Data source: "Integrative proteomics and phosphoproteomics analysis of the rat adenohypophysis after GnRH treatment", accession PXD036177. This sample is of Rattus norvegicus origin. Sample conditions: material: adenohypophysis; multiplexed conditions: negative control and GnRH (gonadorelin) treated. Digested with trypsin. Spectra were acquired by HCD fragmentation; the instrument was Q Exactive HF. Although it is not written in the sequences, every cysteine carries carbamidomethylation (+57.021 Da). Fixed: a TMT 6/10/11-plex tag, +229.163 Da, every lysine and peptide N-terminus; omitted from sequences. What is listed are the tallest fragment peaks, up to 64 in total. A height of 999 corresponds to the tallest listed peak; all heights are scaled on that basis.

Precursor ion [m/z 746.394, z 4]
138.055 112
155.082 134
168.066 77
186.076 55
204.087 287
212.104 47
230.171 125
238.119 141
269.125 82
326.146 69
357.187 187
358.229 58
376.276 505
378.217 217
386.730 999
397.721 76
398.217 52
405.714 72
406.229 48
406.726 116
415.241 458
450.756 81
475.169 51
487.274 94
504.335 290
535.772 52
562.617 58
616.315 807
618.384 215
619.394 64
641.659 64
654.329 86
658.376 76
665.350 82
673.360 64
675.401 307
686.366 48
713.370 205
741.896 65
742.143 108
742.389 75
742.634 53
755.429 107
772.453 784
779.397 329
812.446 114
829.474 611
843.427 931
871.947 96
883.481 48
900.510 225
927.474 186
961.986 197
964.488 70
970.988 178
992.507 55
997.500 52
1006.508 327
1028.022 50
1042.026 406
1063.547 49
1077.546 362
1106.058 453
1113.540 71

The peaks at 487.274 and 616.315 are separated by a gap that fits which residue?
Observed difference: 129.041. Matching residue: glutamate (E). Residue mass: 129.043.

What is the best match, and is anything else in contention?
* QEEPPPGPQRPDQPASAAAGPGNQK: 99%

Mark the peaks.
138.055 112 ?
155.082 134 internal PG
168.066 77 ?
186.076 55 ?
204.087 287 ?
212.104 47 internal GPG
230.171 125 tag ion
238.119 141 ?
269.125 82 internal PGN
326.146 69 internal GPGN
357.187 187 ?
358.229 58 b1
376.276 505 y1
378.217 217 y5-NH3^2
386.730 999 y5^2
397.721 76 ?
398.217 52 ?
405.714 72 ?
406.229 48 ?
406.726 116 y6-NH3^2
415.241 458 y6^2
450.756 81 y7^2
475.169 51 ?
487.274 94 b2
504.335 290 y2
535.772 52 ?
562.617 58 ?
616.315 807 b3
618.384 215 y3
619.394 64 ?
641.659 64 ?
654.329 86 ?
658.376 76 y4-NH3
665.350 82 ?
673.360 64 b10^2
675.401 307 y4
686.366 48 ?
713.370 205 b4
741.896 65 precursor-H2O^4
742.143 108 precursor-NH3^4
742.389 75 precursor-NH3^4 iso1
742.634 53 precursor-NH3^4 iso2
755.429 107 y5-NH3
772.453 784 y5
779.397 329 b12^2
812.446 114 y6-NH3
829.474 611 y6
843.427 931 b13^2
871.947 96 ?
883.481 48 y7-NH3
900.510 225 y7
927.474 186 b15^2
961.986 197 b16-H2O^2
964.488 70 b7
970.988 178 b16^2
992.507 55 ?
997.500 52 b17-H2O^2
1006.508 327 b17^2
1028.022 50 ?
1042.026 406 b18^2
1063.547 49 ?
1077.546 362 b19^2
1106.058 453 b20^2
1113.540 71 ?

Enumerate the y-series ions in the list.
y1, y2, y3, y4, y5, y6 and y7.

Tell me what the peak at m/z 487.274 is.
The ion b2 gives the peak at m/z 487.274; it corresponds to the first 2 residues (QE), charge 1+.

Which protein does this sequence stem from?
RCG51149 (Trir, A6IY38), residues 77 to 101.